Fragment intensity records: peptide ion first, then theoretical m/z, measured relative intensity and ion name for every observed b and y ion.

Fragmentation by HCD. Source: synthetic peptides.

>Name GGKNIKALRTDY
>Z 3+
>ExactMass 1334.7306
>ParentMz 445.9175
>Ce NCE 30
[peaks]
mz=115.050 int=6 <b2>;
mz=182.081 int=15 <y1>;
mz=243.145 int=16 <b3>;
mz=297.108 int=2 <y2>;
mz=299.687 int=7 <b6^2>;
mz=335.206 int=16 <b7^2>;
mz=357.188 int=31 <b4>;
mz=369.693 int=3 <y6^2>;
mz=391.748 int=1 <b8^2>;
mz=433.740 int=9 <y7^2>;
mz=469.798 int=2 <b9^2>;
mz=470.272 int=38 <b5>;
mz=490.282 int=2 <y8^2>;
mz=547.304 int=15 <y9^2>;
mz=554.257 int=15 <y4>;
mz=577.836 int=15 <b11^2>;
mz=598.367 int=4 <b6>;
mz=611.351 int=10 <y10^2>;
mz=639.862 int=6 <y11^2>;
mz=667.341 int=42 <y5>;
mz=738.378 int=100 <y6>;
mz=866.473 int=9 <y7>
//

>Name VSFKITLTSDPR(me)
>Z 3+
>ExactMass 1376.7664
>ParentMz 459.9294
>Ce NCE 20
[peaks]
mz=187.108 int=17 <b2>;
mz=244.627 int=4 <y4^2>;
mz=286.187 int=100 <y2>;
mz=295.151 int=14 <y5^2>;
mz=338.705 int=1 <b6^2>;
mz=395.247 int=4 <b7^2>;
mz=401.214 int=5 <y3>;
mz=445.771 int=8 <b8^2>;
mz=488.246 int=25 <y4>;
mz=522.806 int=2 <y9^2>;
mz=546.800 int=7 <b10^2>;
mz=589.294 int=31 <y5>;
mz=596.340 int=26 <y10^2>;
mz=639.856 int=45 <y11^2>;
mz=676.403 int=17 <b6>;
mz=702.378 int=2 <y6>;
mz=789.487 int=22 <b7>;
mz=803.426 int=1 <y7>;
mz=890.535 int=4 <b8>
//

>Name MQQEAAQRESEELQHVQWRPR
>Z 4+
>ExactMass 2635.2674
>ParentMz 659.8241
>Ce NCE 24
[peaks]
mz=260.106 int=23 <b2>;
mz=388.165 int=4 <b3>;
mz=617.319 int=2 <y14^3>;
mz=683.684 int=7 <y16^3>;
mz=707.363 int=12 <y17^3>;
mz=750.377 int=23 <y18^3>;
mz=793.063 int=100 <y19^3>;
mz=835.750 int=16 <y20^3>
//

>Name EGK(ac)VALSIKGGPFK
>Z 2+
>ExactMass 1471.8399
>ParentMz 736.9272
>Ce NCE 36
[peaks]
mz=147.113 int=8 <y1>;
mz=294.181 int=2 <y2>;
mz=357.177 int=100 <b3>;
mz=391.234 int=12 <y3>;
mz=448.255 int=18 <y4>;
mz=456.245 int=5 <b4>;
mz=505.277 int=58 <y5>;
mz=527.282 int=2 <b5>;
mz=633.372 int=38 <y6>;
mz=746.456 int=14 <y7>;
mz=833.488 int=52 <y8>;
mz=946.572 int=43 <y9>;
mz=1017.609 int=84 <y10>;
mz=1116.678 int=38 <y11>
//